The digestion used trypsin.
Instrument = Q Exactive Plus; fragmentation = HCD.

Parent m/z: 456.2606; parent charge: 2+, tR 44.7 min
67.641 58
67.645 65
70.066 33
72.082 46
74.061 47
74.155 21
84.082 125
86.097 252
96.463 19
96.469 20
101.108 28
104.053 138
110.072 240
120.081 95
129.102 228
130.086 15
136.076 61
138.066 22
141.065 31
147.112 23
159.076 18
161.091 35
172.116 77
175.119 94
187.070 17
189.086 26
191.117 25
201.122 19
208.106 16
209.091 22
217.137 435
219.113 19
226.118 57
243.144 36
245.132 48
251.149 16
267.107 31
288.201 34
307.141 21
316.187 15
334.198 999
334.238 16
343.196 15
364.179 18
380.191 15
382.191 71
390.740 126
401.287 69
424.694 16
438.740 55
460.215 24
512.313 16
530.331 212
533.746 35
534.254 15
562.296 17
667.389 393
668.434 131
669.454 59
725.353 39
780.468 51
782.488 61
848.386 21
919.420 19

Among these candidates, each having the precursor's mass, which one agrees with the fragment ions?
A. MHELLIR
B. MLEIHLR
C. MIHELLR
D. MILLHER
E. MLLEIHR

C, MIHELLR.

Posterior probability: 0.99
Annotated peaks: 334.198 (y5^2); 217.137 (a2); 667.389 (y5); 86.097 (Imm-L/I); 110.072 (Imm-H); 530.331 (y4); 104.053 (Imm-M); 390.740 (y6^2); 175.119 (y1); 382.191 (b3); 401.287 (y3); 780.468 (y6); 245.132 (b2); 288.201 (y2); 267.107 (internal HE); 364.179 (b3-18); 251.149 (internal IH); 380.191 (internal IHE)